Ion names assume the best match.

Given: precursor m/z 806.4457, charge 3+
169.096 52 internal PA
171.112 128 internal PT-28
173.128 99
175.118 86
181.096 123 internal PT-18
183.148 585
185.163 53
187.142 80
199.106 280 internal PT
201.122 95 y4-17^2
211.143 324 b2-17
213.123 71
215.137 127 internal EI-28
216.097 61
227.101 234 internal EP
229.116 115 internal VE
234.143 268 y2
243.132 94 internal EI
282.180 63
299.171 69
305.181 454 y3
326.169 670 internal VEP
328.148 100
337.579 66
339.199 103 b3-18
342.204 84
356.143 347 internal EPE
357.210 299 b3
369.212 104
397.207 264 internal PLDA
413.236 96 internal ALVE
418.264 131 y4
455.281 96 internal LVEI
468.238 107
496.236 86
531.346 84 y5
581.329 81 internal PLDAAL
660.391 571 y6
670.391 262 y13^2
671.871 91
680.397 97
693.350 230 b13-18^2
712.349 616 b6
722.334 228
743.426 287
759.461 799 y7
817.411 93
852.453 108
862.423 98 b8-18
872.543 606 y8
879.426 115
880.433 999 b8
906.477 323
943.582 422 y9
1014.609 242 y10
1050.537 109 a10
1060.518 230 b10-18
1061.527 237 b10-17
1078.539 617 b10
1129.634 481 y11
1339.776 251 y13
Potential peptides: {"KVEPEEPAPTPLDAALVEIIASK": "high"}
Elemental formula: C109H181N25O36; Intensity explained: 79%; Protein match: Uncharacterized protein (PANT1444_LOCUS20830, A0A7S0NFV5); Residues: 46-68; Protein's organism: Phaeocystis antarctica; Observed mass: 2416.315 Da; Stretches of unproven order: K1-E3, P4-E6, P7-A8, P9-T10, P11-L12, S22-K23

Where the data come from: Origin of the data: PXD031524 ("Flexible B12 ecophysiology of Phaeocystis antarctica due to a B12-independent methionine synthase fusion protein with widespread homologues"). The sample was sourced from Phaeocystis antarctica. Proteins were cut into peptides with trypsin. Mass spectrometer: Q Exactive.